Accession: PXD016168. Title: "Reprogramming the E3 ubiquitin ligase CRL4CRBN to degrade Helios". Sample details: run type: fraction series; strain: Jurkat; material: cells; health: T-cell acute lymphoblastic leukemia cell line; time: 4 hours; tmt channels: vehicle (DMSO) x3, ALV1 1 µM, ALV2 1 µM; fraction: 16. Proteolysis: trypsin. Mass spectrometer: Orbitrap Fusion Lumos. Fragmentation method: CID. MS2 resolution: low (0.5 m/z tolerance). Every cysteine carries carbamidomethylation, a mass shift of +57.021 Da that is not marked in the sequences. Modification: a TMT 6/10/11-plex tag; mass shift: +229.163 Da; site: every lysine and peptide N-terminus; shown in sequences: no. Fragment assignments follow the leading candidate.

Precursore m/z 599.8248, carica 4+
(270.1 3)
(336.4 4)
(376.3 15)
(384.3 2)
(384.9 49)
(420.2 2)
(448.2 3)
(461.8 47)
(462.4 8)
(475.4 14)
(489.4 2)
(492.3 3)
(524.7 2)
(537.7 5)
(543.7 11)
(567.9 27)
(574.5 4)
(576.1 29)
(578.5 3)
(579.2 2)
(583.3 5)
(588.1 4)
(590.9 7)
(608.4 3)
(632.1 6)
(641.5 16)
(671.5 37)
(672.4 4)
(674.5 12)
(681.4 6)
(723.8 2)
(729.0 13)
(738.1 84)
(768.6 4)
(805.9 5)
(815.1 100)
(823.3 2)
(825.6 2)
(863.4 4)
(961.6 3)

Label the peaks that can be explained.
y1 = 376.3, y2 = 475.4, y3 = 574.5, y4 = 671.5, y4 2+ = 336.4, y5 = 768.6, y5 2+ = 384.9, y6 = 825.6, y7 2+ = 461.8, b9 2+ = 681.4, b10 2+ = 738.1, b12 2+ = 815.1, b12 3+ = 543.7, b13 2+ = 863.4, b13 3+ = 576.1, b15 2+ = 961.6, b15 3+ = 641.5, b16 3+ = 674.5, b10-H2O 2+ = 729.0, b12-H2O 2+ = 805.9

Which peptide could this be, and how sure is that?
HWNHPDSEELPGPPVVK
Estimated confidence: confident

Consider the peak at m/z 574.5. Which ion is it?
What appears at m/z 574.5 is y3, namely the last 3 residues (VVK), charge 1+.